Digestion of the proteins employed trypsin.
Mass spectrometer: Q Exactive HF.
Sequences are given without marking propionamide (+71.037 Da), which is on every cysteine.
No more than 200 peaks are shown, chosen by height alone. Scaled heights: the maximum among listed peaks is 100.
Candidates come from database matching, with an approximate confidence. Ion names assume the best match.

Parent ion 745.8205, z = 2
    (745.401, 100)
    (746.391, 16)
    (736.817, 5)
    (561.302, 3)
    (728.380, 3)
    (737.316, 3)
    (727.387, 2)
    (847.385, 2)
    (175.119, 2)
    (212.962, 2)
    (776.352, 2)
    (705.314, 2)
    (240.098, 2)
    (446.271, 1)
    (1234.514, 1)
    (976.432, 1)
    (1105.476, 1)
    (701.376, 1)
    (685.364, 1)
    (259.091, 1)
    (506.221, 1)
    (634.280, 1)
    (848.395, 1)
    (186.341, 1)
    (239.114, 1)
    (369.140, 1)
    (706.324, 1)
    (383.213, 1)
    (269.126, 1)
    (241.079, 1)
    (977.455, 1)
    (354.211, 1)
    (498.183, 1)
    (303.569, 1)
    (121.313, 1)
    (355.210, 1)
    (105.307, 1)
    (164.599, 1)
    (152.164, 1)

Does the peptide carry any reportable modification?
No, nothing to report.

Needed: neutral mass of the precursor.
Take the m/z, subtract 1.00728, multiply what remains by 2, and you get 1489.626 Da.

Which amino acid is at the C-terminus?
R = arginine.

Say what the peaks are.
  175.119 y1 +R
  506.221 y4 +SED
  634.280 y5 +Q
  705.314 y6 +A
  776.352 y7 +A
  847.385 y8 +A
  976.432 y9 +E
  1105.476 y10 +E
  1234.514 y11 +E
  239.114 b2-H2O
  240.098 b2-NH3
  369.140 b3-NH3
  498.183 b4-NH3
  736.817 prec-H2O^2+
  259.091 int EE
  737.316 prec-H2O^2+ iso1
  848.395 y8 iso1

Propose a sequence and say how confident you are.
QQEEEAAAQSEDR
Est. probability: 99%
Other possibilities: none

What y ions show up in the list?
y1, y4, y5, y6, y7, y8, y9, y10 and y11.